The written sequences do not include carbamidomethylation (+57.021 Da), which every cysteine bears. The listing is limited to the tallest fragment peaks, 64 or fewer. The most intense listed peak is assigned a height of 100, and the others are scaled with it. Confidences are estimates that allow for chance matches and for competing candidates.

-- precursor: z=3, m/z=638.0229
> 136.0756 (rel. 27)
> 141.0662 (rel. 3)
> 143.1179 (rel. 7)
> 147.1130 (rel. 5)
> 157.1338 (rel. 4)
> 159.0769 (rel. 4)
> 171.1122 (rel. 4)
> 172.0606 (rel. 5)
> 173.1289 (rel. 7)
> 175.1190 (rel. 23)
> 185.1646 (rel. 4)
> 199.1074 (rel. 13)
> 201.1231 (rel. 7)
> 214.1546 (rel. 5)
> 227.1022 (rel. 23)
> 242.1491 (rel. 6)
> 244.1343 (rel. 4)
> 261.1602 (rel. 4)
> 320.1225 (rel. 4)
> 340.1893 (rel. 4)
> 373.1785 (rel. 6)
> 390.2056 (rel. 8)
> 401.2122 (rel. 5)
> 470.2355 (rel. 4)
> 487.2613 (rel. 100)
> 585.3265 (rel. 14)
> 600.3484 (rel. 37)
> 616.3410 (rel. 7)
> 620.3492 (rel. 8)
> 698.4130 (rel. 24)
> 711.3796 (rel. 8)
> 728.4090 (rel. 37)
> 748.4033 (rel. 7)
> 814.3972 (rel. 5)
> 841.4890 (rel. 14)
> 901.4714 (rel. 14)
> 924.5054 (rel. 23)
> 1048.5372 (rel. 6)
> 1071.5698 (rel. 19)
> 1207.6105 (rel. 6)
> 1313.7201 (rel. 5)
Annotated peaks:
* 175.12 = y1
* 390.21 = y3
* 487.26 = y4
* 244.13 = y4++
* 600.35 = y5
* 728.41 = y6
* 841.49 = y7
* 373.18 = b3
* 585.33 = b5
* 698.41 = b6
* 924.51 = b8
* 1071.57 = b9
* 470.24 = y4-NH3
* 711.38 = y6-NH3
* 199.11 = int. PE-CO
* 214.15 = int. LQ-CO
* 227.10 = int. PE
* 242.15 = int. LQ
* 261.16 = int. FL
* 340.19 = int. LPE
Rank 1: KEDLVLPEFLQLPSQR
Confidence: 0.99
Elemental formula: C87H142N22O26
Share of listed intensity explained: 72%
Cleavages seen: 10 of 15
Neutral mass: 1911.047 Da
Stretches of unproven order: K1-D3, L4-V5, P7-E8, S14-Q15

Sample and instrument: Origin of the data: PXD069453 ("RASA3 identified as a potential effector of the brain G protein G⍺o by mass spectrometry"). The sample originates from Mus musculus. The sample: material: whole brain lysate immunoprecipitate; treatment: anti-Gαo IP, GTPγS; dose: 100 µM nucleotide; extract: gel plug in-gel tryptic digest. The peptides result from digestion with trypsin. Instrument for these spectra: Q Exactive Plus.